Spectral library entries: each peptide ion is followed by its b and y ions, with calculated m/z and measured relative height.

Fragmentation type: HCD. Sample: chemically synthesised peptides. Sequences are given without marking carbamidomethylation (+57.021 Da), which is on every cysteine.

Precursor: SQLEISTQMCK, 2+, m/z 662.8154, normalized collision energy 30
147.113 5 y1
216.098 100 b2
307.143 17 y2
329.182 24 b3
434.207 1 y7++
438.184 13 y3
458.225 18 b4
566.242 7 y4
571.309 3 b5
667.290 12 y5
754.322 59 y6
867.406 55 y7
996.449 53 y8
1109.533 65 y9

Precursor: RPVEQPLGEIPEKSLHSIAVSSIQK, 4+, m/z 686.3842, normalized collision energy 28
147.113 13 y1
275.171 3 y2
305.669 10 b5++
354.195 27 b6++
410.737 7 b7++
439.248 10 b8++
482.272 10 b4
503.769 23 b9++
541.974 17 y15+++
560.311 7 b10++
562.320 10 y5
579.668 3 y16+++
604.332 7 b16+++
610.331 70 b5
633.343 13 b17+++
661.388 10 y6
694.716 7 b19+++
699.409 7 y13++
711.735 7 y20+++
732.425 27 y7
812.457 100 y15++
820.468 10 b7
845.509 7 y8
868.999 7 y16++
877.489 10 b8
905.994 7 b16++
932.541 10 y9
933.520 10 y17++
962.031 37 y18++
1006.532 47 b9
1069.600 3 y10
1119.616 10 b10

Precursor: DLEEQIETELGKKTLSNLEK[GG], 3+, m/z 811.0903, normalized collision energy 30
229.118 100 b2
261.156 64 y1
358.161 40 b3
390.198 20 y2
487.203 18 b4
503.282 12 y3
615.262 12 b5
616.354 7 y10++
617.325 7 y4
672.896 7 y11++
704.357 13 y5
728.346 6 b6
737.417 5 y12++
787.941 18 y13++
817.441 6 y6
852.462 53 y14++
909.004 59 y15++
918.489 7 y7
973.034 47 y16++
1021.536 3 b18++
1037.555 86 y17++
1046.584 8 y8
1086.057 5 b19++
1102.076 79 y18++
1174.679 3 y9
1231.700 12 y10
1344.785 6 y11
1574.875 3 y13

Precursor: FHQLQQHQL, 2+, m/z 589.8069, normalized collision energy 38
132.102 2 y1
260.160 7 y2
285.135 100 b2
397.219 20 y3
413.193 30 b3
460.230 6 b7++
516.273 4 y8++
525.278 3 y4
526.277 7 b4
653.337 5 y5
654.336 7 b5
766.421 6 y6
782.394 7 b6
894.479 4 y7
919.453 2 b7

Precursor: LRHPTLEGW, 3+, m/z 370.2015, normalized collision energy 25
204.129 9 b3++
205.097 54 y1
262.119 26 y2
270.192 32 b2
303.180 77 b5++
359.722 23 b6++
407.251 100 b3
424.243 52 b7++
452.754 74 b8++
498.257 9 y8++
605.352 39 b5
718.436 20 b6

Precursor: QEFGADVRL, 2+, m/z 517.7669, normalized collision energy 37
132.102 1 y1
258.108 8 b2
288.203 7 y2
387.271 100 y3
389.216 5 y7++
405.177 2 b3
452.220 8 b8++
502.298 18 y4
573.336 12 y5
630.357 56 y6
777.425 41 y7
906.468 6 y8

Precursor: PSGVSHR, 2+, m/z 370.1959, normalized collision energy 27
175.119 13 y1
185.092 13 b2
242.114 2 b3
321.670 7 y6++
399.210 12 y3
498.278 4 y4
555.300 45 y5
642.332 100 y6

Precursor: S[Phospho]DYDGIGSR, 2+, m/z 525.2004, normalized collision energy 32
175.119 10 y1
262.151 5 y2
283.033 3 b2
319.172 54 y3
384.188 4 y7++
432.257 12 y4
446.096 3 b3
489.278 87 y5
604.305 100 y6
767.368 22 y7
882.395 7 y8

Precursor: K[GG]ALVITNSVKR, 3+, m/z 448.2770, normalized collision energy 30
175.119 21 y1
201.645 3 y3++
245.161 9 y4++
302.182 10 y5++
303.214 14 y2
314.182 12 b2
352.706 33 y6++
370.737 2 b6++
402.282 17 y3
409.248 49 y7++
427.266 35 b3
458.782 36 y8++
489.314 45 y4
515.324 61 y9++
526.335 54 b4
550.843 35 y10++
603.357 71 y5
639.419 27 b5
704.405 100 y6
740.466 5 b6
817.489 56 y7
854.509 2 b7
916.557 13 y8
1029.641 6 y9
1100.679 2 y10

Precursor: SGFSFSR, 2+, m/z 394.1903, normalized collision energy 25
145.061 13 b2
175.119 3 y1
262.151 6 y2
292.129 7 b3
322.164 13 y5++
379.161 2 b4
409.219 28 y3
496.251 100 y4
643.320 33 y5
700.341 19 y6

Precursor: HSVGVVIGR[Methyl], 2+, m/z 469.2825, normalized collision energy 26
189.135 6 y1
225.098 79 b2
246.156 4 y2
324.167 16 b3
359.240 6 y3
381.188 5 b4
458.309 16 y4
480.257 7 b5
557.377 7 y5
579.325 3 b6
614.398 62 y6
692.409 3 b7
713.467 95 y7
800.499 100 y8

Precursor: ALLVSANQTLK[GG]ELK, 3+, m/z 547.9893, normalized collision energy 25
147.113 7 y1
185.128 70 b2
298.213 50 b3
389.239 11 y3
397.281 10 b4
487.287 2 y7++
544.309 15 y8++
579.828 14 y9++
623.344 95 y10++
631.377 9 y4
672.878 98 y11++
729.420 100 y12++
744.461 13 y5
845.509 18 y6
973.568 4 y7
1087.611 5 y8
1158.648 3 y9
1245.680 6 y10

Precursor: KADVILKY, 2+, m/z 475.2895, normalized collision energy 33
182.081 71 y1
200.139 10 b2
310.176 100 y2
315.166 29 b3
414.235 38 b4
423.260 29 y3
527.319 95 b5
536.344 10 y4
635.413 5 y5
640.403 76 b6
750.440 14 y6
768.498 10 b7
821.477 24 y7